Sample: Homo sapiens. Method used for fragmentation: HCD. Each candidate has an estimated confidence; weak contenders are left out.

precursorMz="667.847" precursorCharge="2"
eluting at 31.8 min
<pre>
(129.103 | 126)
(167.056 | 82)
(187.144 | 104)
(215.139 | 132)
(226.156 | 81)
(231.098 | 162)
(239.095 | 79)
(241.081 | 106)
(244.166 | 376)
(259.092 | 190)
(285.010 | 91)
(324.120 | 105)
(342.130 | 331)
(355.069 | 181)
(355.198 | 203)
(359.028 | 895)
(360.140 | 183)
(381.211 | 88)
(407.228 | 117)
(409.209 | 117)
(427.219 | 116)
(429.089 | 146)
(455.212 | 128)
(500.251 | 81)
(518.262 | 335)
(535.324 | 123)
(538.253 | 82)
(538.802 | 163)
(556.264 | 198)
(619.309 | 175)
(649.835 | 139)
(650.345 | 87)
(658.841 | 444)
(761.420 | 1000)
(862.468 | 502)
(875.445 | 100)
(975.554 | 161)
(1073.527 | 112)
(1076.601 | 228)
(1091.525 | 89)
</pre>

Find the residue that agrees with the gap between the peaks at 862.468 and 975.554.
A residue mass of 113.084, that of leucine or isoleucine (L/I), matches the observed gap of 113.086.

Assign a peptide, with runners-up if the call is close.
EETLTPEKYPK (prob. 99%)

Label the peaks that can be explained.
129.10 y_1-H2O, 187.14 internal TL-CO, 215.14 internal TL, 226.16 y_2-H2O, 231.10 a_2, 241.08 b_2-H2O, 244.17 y_2, 259.09 b_2, 342.13 b_3-H2O, 355.20 internal PEK, 360.14 b_3, 381.21 y_6++, 407.23 y_3, 455.21 b_4-H2O, 518.26 internal PEKY, 535.32 y_4, 538.80 y_9++, 556.26 b_5-H2O, 658.84 precursor-H2O++, 761.42 y_6, 862.47 y_7, 975.55 y_8, 1076.60 y_9, 1091.53 b_9

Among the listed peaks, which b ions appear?
b2, b3 and b9.

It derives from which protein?
Chloride intracellular channel protein 5 (CLIC5, Q9NZA1), residues 252 to 262.

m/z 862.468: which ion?
m/z 862.468 is due to y_7, that is, the last 7 residues (TPEKYPK), charge 1+.

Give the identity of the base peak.
The annotation at m/z 761.420 is y_6, which stands for the last 6 residues (PEKYPK), charge 1+.